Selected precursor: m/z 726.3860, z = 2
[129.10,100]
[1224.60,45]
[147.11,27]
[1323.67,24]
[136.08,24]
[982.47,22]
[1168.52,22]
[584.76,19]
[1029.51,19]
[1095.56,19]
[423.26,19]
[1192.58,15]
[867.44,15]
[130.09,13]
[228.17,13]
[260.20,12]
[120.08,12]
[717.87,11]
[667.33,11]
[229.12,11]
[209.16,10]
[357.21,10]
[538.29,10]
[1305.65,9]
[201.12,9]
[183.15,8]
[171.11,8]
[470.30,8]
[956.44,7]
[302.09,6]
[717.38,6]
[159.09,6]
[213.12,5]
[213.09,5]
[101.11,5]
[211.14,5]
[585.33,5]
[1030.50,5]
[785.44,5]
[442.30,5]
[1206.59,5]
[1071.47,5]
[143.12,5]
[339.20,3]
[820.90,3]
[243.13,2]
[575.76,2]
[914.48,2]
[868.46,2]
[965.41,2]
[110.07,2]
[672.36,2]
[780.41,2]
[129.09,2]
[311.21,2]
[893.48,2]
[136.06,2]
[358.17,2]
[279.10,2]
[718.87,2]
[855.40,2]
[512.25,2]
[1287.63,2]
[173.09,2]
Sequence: KVELDSIEDYIK (very high, 99%)
Mods: none
Formula: C65H106N14O23
Theoretical neutral mass: 1450.7555 Da
Precursor error: +1.3 ppm
Matched intensity: 76%
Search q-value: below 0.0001
Measured neutral mass: 1450.757 Da
Stretches of unproven order: none
Fragment matches:
[129.10,100] = y1-H2O
[1224.60,45] = y10
[147.11,27] = y1
[1323.67,24] = y11
[136.08,24] = imm Y
[982.47,22] = y8
[1168.52,22] = n/a
[584.76,19] = n/a
[1029.51,19] = b9
[1095.56,19] = y9
[423.26,19] = y3
[1192.58,15] = b10
[867.44,15] = y7
[130.09,13] = y1-NH3
[228.17,13] = b2
[260.20,12] = y2
[120.08,12] = n/a
[717.87,11] = p-NH3++
[667.33,11] = y5
[229.12,11] = VE internal
[209.16,10] = n/a
[357.21,10] = b3
[538.29,10] = y4
[1305.65,9] = b11
[201.12,9] = SI internal
[183.15,8] = n/a
[171.11,8] = n/a
[470.30,8] = b4
[956.44,7] = n/a
[302.09,6] = n/a
[717.38,6] = p-H2O++
[159.09,6] = n/a
[213.12,5] = n/a
[213.09,5] = n/a
[101.11,5] = a1
[211.14,5] = b2-NH3
[585.33,5] = b5
[1030.50,5] = n/a
[785.44,5] = b7
[442.30,5] = a4
[1206.59,5] = y10-H2O
[1071.47,5] = n/a
[143.12,5] = n/a
[339.20,3] = b3-H2O
[820.90,3] = n/a
[243.13,2] = EL internal
[575.76,2] = n/a
[914.48,2] = b8
[868.46,2] = n/a
[965.41,2] = n/a
[110.07,2] = n/a
[672.36,2] = b6
[780.41,2] = y6
[129.09,2] = n/a
[311.21,2] = n/a
[893.48,2] = n/a
[136.06,2] = n/a
[358.17,2] = n/a
[279.10,2] = DY internal
[718.87,2] = n/a
[855.40,2] = n/a
[512.25,2] = n/a
[1287.63,2] = n/a
[173.09,2] = n/a

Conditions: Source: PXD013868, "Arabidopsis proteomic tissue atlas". organism=Arabidopsis thaliana. Recorded for this sample: strain: Columbia-0; genotype: wild type. Digestion protease: trypsin. Mass spectrometer: Q Exactive HF. Fragmentation method: HCD.